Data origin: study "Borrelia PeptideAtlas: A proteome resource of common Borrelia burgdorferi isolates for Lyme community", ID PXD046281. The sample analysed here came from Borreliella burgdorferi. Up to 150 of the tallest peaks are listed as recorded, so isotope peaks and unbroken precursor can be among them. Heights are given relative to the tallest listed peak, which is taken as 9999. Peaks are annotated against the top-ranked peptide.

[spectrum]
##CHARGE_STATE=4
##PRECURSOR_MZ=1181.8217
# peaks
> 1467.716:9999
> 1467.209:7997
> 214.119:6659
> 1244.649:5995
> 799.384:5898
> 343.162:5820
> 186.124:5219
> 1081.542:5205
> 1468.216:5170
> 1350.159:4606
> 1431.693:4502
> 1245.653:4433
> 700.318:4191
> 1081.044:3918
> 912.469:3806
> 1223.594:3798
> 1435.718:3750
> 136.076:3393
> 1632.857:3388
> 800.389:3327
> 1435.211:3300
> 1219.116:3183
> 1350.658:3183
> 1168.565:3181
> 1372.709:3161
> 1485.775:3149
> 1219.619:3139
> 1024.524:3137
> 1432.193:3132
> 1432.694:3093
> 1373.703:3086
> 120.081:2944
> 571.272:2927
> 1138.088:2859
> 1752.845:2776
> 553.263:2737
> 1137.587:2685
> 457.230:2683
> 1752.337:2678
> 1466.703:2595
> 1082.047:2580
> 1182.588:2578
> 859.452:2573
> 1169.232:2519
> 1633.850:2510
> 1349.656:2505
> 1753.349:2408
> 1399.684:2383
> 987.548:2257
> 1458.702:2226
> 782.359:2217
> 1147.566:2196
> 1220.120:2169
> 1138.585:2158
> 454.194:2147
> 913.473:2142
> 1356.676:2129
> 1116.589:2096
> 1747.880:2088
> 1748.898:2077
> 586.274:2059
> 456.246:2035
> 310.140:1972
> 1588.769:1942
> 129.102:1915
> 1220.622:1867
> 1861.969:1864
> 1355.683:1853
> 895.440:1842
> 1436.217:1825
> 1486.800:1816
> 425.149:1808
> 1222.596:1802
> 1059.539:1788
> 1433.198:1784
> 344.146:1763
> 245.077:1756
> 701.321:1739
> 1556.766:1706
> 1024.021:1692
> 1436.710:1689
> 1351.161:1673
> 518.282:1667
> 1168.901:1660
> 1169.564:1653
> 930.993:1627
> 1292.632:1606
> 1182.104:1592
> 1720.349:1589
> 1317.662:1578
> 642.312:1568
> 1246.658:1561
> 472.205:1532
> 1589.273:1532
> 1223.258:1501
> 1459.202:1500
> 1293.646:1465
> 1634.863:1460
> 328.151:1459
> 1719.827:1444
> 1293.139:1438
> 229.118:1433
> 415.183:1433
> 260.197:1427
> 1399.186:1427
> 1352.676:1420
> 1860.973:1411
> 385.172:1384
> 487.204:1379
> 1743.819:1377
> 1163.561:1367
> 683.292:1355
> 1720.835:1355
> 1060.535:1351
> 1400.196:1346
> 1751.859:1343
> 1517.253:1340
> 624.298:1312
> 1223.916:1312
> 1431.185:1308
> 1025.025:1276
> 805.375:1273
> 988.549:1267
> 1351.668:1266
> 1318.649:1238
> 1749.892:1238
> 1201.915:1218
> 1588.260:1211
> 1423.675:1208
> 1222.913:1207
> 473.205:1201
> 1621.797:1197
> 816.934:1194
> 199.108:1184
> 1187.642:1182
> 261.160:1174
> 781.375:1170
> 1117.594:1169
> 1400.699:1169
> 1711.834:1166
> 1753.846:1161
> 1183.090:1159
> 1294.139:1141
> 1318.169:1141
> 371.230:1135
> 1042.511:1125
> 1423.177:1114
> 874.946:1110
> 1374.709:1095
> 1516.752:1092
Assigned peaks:
260.197: y2 +IK
518.282: y4 +EE
859.452: y7 +NNL
987.548: y8 +K
1116.589: y9 +E
1244.649: y11 +GA
1372.709: y12 +Q
1632.857: y14 +FL
816.934: y14(2+)
1747.880: y15 +D
1860.973: y16 +L
930.993: y16(2+)
1024.021: y18(2+) +GE
1081.044: y19(2+) +N
1137.587: y20(2+) +I
1219.116: y21(2+) +Y
1292.632: y22(2+) +M(+15.99)
1349.656: y23(2+) +N
1431.185: y24(2+) +Y
1466.703: y25(2+) +A
1588.260: y28(2+) +GSV
214.119: b2 +NV
343.162: b3 +E
456.246: b4 +I
571.272: b5 +D
700.318: b6 +E
799.384: b7 +V
912.469: b8 +I
1059.539: b9 +F
1222.596: b10 +Y
129.102: y1-H2O
371.230: y3-H2O
1355.683: y12-NH3
1317.662: y23-CH4SO(2+)
1399.186: y24-CH4SO(2+)
553.263: b5-H2O
683.292: b6-NH3
781.375: b7-H2O
782.359: b7-NH3
895.440: b8-NH3
1042.511: b9-NH3
186.124: a2
199.108: int(PT)
229.118: int(VE)
245.077: int(DE)
261.160: int(IF)
310.140: int(PTE-H2O)
328.151: int(PTE)
344.146: int(DEV)
385.172: int(PTEG)
415.183: int(GELD)
425.149: int(YNM(+15.99))
457.230: int(VEID)
472.205: int(PTEGS)
487.204: int(EIDE)
120.081: imm. F
136.076: imm. Y
701.321: b6 M+1
800.389: b7 M+1
913.473: b8 M+1
988.549: y8 M+1
1024.524: y18(2+) M+1
1025.025: y18(2+) M+2
1060.535: b9 M+1
1081.542: y19(2+) M+1
1082.047: y19(2+) M+2
1117.594: y9 M+1
1138.088: y20(2+) M+1
1138.585: y20(2+) M+2
1219.619: y21(2+) M+1
1220.120: y21(2+) M+2
1220.622: y21(2+) M+3
1245.653: y11 M+1
1246.658: y11 M+2
1293.139: y22(2+) M+1
1293.646: y22(2+) M+2
1294.139: y22(2+) M+3
1318.169: y23-CH4SO(2+) M+1
1318.649: y23-CH4SO(2+) M+2
1350.159: y23(2+) M+1
1350.658: y23(2+) M+2
1351.161: y23(2+) M+3
1356.676: y12-NH3 M+1
1373.703: y12 M+1
1374.709: y12 M+2
1399.684: y24-CH4SO(2+) M+1
1400.196: y24-CH4SO(2+) M+2
1400.699: y24-CH4SO(2+) M+3
1467.209: y25(2+) M+1
1467.716: y25(2+) M+2
1468.216: y25(2+) M+3
1588.769: y28(2+) M+1
1589.273: y28(2+) M+2
1633.850: y14 M+1
1634.863: y14 M+2
1748.898: y15 M+1
1749.892: y15 M+2
1861.969: y16 M+1
Sequences that fit:
#1 NVEIDEVIFYPTEGSVAYNM(+15.99)YINGELDFLQGAEKNNLEEIK (prob. 99%)
PTMs: oxidation on M20 | Formula: C211H319N49O72S | Precursor mass error: +1.0 ppm | Share of listed intensity explained: 71% | Bond coverage: 28 of 40 | Neutral mass: 4723.258 Da